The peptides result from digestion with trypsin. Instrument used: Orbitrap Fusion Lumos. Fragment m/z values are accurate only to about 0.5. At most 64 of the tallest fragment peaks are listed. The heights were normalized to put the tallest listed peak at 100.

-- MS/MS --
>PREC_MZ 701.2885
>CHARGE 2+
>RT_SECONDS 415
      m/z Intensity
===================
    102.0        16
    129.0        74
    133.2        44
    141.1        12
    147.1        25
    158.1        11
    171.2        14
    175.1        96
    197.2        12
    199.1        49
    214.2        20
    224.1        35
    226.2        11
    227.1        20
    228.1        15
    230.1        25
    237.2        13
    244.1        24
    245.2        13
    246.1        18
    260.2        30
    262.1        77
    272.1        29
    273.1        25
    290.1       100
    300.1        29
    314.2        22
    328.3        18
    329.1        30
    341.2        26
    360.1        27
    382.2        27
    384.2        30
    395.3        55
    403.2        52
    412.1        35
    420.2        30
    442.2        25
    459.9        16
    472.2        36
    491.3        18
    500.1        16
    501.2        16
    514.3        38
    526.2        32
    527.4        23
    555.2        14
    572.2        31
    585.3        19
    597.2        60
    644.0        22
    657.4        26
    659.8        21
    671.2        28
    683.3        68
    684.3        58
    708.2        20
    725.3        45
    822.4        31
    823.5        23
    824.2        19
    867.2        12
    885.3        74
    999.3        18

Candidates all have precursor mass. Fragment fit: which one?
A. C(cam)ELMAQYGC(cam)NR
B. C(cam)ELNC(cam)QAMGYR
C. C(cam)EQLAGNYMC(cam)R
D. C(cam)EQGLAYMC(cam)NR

Candidate B: C(cam)ELNC(cam)QAMGYR.

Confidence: 0.99
Labelled peaks: 133.2 [a1], 175.1 [y1], 262.1 [a2], 272.1 [b2-H2O], 290.1 [b2], 395.3 [y3], 403.2 [b3], 500.1 [b4-NH3 or y8++], 526.2 [y4], 597.2 [y5], 725.3 [y6], 885.3 [y7], 999.3 [y8]